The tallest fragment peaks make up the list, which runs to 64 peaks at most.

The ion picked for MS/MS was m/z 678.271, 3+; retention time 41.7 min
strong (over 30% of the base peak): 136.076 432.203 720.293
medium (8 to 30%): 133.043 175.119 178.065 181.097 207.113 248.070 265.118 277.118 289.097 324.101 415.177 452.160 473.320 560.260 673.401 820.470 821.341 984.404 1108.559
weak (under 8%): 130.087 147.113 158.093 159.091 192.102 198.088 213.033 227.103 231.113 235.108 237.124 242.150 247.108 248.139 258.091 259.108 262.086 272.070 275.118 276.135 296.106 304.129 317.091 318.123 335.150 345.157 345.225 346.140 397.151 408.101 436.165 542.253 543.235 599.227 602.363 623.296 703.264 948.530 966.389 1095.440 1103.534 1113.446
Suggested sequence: YC[Carbamidomethyl]QFSSFEYTC[Carbamidomethyl]QPC[Carbamidomethyl]R 0.99
PTMs: carbamidomethylation on C2, carbamidomethylation on C11 and carbamidomethylation on C14; Monoisotopic mass: 2031.7914 Da; Bond coverage: 11 of 14; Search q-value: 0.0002; Protein match: Dickkopf-related protein 3 (DKK3, F6WE78); Location: 276-290; Species: Equus caballus; Observed mass: 2031.791 Da; Order not shown by the fragments: Y1-C2, S5-F7
Identified fragments: imm(C(cam)) at 133.043; imm(Y) at 136.076; y1-NH3 at 158.093; y1 at 175.119; FS-CO internal at 207.113; FS internal at 235.108; YT-CO internal at 237.124; YT-H2O internal at 247.108; QF-CO internal at 248.139; PC[Carbamidomethyl] internal at 258.091; FE-H2O internal at 259.108; TC[Carbamidomethyl] internal at 262.086; YT internal at 265.118; QF internal at 276.135; FE internal at 277.118; C[Carbamidomethyl]Q internal at 289.097; a2 at 296.106; y2-NH3 at 318.123; b2 at 324.101; y2 at 335.150; y3-NH3 at 415.177; y3 at 432.203; C[Carbamidomethyl]QF internal at 436.165; b3 at 452.160; y4-H2O at 542.253; y4-NH3 at 543.235; y4 at 560.260; b4 at 599.227; y5-NH3 at 703.264; y5 at 720.293; y6 at 821.341; y7-H2O at 966.389; y7 at 984.404; y8-H2O at 1095.440; y8 at 1113.446

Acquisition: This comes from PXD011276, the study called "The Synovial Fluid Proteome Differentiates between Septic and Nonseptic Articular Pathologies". Species of origin: Equus caballus. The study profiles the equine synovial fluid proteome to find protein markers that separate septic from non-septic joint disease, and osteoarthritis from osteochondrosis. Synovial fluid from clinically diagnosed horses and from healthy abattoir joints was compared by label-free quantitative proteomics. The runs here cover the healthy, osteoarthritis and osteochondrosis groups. Recorded for this sample: material: synovial fluid; health: osteochondrosis; extract: ProteoMiner low-abundance protein enrichment, on-bead tryptic digest. Protease used: trypsin. The experiment used Q Exactive as its mass spectrometer.